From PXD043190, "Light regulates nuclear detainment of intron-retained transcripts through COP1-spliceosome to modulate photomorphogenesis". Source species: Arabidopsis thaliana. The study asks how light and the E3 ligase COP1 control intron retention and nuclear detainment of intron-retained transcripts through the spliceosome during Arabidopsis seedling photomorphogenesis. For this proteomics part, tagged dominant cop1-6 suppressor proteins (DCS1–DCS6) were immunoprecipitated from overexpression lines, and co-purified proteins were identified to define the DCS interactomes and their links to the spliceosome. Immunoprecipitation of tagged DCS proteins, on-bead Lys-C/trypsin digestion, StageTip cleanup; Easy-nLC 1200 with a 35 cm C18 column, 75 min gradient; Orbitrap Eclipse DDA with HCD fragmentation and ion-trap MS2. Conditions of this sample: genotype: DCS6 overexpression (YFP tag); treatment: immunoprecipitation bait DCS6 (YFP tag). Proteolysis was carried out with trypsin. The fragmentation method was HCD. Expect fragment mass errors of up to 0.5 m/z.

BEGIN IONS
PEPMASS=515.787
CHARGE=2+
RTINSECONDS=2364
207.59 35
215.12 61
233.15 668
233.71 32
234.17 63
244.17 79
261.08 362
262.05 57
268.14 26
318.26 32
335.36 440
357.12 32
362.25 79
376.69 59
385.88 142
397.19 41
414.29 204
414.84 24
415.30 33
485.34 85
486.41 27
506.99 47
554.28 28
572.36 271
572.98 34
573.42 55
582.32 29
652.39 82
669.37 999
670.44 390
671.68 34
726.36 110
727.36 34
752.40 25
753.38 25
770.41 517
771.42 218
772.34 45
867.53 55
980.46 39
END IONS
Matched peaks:
ion	m/z
a2	233.15
b2-NH3	244.17
b2	261.08
y7 2+	335.36
b3	362.25
y8 2+	385.88
y4-NH3	397.19
y4	414.29
y5	485.34
y5 iso1	486.41
prec-H2O 2+	506.99
y6-H2O	554.28
y6	572.36
y7-NH3	652.39
y7	669.37
y7 iso1	670.44
y8-H2O	752.40
y8-NH3	753.38
y8	770.41
y8 iso1	771.42
Match: FITPSAPAAR
Certainty: almost certain
Modified residues: none | Calculated monoisotopic mass: 1029.5607 Da | Matched intensity: 84% | Bond coverage: 5 of 9 | Stretches of unproven order: F1-I2, P7-R10